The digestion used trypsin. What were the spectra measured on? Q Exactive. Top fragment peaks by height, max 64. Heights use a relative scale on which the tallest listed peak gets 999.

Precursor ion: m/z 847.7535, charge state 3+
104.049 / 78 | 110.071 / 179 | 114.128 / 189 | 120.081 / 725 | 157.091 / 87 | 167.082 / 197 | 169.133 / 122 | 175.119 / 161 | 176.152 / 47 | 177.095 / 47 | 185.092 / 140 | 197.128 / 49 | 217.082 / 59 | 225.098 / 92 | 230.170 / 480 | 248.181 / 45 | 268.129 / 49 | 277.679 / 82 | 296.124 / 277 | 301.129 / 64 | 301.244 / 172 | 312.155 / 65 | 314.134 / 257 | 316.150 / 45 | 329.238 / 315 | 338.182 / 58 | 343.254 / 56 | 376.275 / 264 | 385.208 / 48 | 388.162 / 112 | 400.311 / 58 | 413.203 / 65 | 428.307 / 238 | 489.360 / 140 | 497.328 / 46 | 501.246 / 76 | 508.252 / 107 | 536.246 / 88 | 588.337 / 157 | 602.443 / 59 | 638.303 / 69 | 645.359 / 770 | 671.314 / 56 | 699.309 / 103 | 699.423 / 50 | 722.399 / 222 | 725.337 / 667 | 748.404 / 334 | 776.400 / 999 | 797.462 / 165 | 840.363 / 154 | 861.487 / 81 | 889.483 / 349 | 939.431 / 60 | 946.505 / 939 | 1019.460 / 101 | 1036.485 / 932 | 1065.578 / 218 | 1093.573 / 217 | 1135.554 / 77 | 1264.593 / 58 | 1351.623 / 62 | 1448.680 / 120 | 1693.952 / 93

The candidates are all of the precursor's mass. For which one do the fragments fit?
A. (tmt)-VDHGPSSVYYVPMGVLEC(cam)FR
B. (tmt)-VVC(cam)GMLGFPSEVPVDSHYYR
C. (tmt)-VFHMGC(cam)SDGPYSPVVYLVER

Option: B; peptide: (tmt)-VVC(cam)GMLGFPSEVPVDSHYYR. The b and y ions that match come to 2 for A, 20 for B and 2 for C.

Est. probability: 99%
Fragment matches:
  175.12 y1
  338.18 y2
  501.25 y3
  638.30 y4
  725.34 y5
  840.36 y6
  939.43 y7
  1036.49 y8
  1135.55 y9
  1264.59 y10
  1351.62 y11
  1448.68 y12
  329.24 b1
  428.31 b2
  588.34 b3
  645.36 b4
  776.40 b5
  889.48 b6
  946.51 b7
  1093.57 b8
  1019.46 y8-NH3
  301.24 a1
  400.31 a2
  748.40 a5
  861.49 a6
  1065.58 a8
  167.08 internal PS-H2O
  169.13 internal VP-CO
  185.09 internal PS
  197.13 internal VP
  217.08 internal SE
  225.10 internal SH
  296.12 internal PSE-H2O
  301.13 internal HY
  312.16 internal PVD
  314.13 internal PSE
  316.15 internal SEV
  388.16 internal SHY
  413.20 internal PSEV
  536.25 internal PVDSH
  699.31 internal PVDSHY
  110.07 H immonium
  120.08 F immonium
  230.17 cleaved tag